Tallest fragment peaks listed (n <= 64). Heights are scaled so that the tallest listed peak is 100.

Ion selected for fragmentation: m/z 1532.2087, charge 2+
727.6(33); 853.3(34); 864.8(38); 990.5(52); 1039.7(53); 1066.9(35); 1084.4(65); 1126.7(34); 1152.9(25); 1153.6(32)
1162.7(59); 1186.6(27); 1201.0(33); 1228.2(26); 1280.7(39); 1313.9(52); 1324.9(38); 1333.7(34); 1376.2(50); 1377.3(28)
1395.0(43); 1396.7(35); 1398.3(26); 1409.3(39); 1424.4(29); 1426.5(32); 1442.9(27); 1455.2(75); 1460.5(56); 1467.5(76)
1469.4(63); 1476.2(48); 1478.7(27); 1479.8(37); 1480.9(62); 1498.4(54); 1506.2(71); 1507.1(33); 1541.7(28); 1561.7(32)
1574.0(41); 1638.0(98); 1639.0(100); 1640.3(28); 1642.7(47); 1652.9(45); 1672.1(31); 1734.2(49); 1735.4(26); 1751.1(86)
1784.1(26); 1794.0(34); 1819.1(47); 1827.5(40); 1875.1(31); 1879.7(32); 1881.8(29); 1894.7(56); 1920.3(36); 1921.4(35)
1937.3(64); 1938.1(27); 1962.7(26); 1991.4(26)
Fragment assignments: y9 1039.7; y10 1152.9; y11 1280.7; y12 1395.0; y14 1638.0; y15 1751.1; y16 1937.3; b11 1313.9; b15 1784.1; y14 13C 1639.0; y16 13C 1938.1
Best match: IEDAVEQTIQWLDQNQLGEADEFEDK
How sure: high
PTMs: none
Chemical formula: C132H199N33O51
Monoisotopic mass: 3062.3993 Da
Precursor error: +1.2 ppm
Matched intensity: 22%
Bonds covered: 7 of 25
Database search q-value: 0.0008
Species: Selaginella moellendorffii
Measured neutral mass: 3062.403 Da
Residues the ladder does not order: I1-Q10, D13-Q14, G18-K26

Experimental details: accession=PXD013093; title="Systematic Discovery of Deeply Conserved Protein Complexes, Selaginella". The specimen is from Selaginella moellendorffii. Recorded for this sample: run type: fraction series; material: green tissue; extract: native protein extract, size exclusion chromatography; fraction: SEC fraction 06. Protease for the digest: trypsin. For these measurements the instrument was Orbitrap Fusion Lumos. Low-resolution MS/MS; allow 0.5 m/z on fragment masses.